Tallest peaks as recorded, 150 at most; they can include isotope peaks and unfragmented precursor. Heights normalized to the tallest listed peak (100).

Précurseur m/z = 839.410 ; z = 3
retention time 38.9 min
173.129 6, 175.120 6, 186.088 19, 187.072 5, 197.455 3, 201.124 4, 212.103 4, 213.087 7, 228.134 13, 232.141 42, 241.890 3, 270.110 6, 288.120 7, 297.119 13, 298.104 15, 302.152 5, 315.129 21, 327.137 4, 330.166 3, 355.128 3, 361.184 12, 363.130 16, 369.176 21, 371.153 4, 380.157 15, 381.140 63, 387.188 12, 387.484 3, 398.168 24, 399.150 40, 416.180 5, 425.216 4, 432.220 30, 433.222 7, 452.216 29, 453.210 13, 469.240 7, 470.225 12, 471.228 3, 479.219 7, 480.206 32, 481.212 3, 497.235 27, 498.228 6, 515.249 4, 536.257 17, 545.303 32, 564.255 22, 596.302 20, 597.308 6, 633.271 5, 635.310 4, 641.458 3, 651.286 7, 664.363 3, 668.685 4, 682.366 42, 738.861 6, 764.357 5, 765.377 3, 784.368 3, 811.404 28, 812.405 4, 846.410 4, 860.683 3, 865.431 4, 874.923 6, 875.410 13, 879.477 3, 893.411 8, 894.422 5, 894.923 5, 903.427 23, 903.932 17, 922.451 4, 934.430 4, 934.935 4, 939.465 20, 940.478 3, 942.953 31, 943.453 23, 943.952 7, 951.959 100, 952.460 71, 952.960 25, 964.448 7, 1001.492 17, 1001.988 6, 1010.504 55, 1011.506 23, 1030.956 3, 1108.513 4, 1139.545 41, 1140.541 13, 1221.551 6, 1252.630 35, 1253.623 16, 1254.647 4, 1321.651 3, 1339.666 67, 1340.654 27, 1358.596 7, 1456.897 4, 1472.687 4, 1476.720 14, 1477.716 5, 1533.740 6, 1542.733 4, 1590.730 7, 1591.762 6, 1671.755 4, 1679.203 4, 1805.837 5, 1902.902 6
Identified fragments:
mz,ion
175.120,y1
232.141,y2
361.184,y3
432.220,y4
545.303,y5
682.366,y6
811.404,y7
939.465,y8
1010.504,y9
1139.545,y10
1252.630,y11
1339.666,y12
1476.720,y13
738.861,y13^2
1533.740,y14
846.410,y16^2
874.923,y17^2
1805.837,y18
903.427,y18^2
1902.902,y19
951.959,y19^2
1001.492,y20^2
186.088,b2
315.129,b3
416.180,b4
515.249,b5
664.363,y6-H2O
922.451,y8-NH3
1321.651,y12-H2O
942.953,y19-H2O^2
297.119,b3-H2O
298.104,b3-NH3
398.168,b4-H2O
399.150,b4-NH3
497.235,b5-H2O
498.228,b5-NH3
596.302,b6-H2O
173.129,int TV-CO
187.072,int GE
201.124,int TV
212.103,int PGG
270.110,int GET-H2O
288.120,int GET
330.166,int ETV
387.188,int GETV
433.222,y4 M+1
597.308,b6-H2O M+1
812.405,y7 M+1
903.932,y18^2 M+1
943.453,y19-H2O^2 M+1
943.952,y19-H2O^2 M+2
952.460,y19^2 M+1
952.960,y19^2 M+2
1001.988,y20^2 M+1
1011.506,y9 M+1
1140.541,y10 M+1
1253.623,y11 M+1
1477.716,y13 M+1
Peptide matches:
1) QGETVVPGGTGGHSLEAQEHLAEGR | 99%
Share of listed intensity explained: 69%
Bond coverage: 22 of 24
Stretches of unproven order: Q1-G2, T10-G11

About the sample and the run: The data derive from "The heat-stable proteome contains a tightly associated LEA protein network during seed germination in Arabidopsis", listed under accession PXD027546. The sample was prepared from Arabidopsis thaliana. Experimental condition: strain: Col-0; genotype: wild type; extract: heat-stable protein fraction. The protein sample was treated with trypsin for digestion. For these measurements the instrument was Q Exactive HF and fragmentation was done by HCD.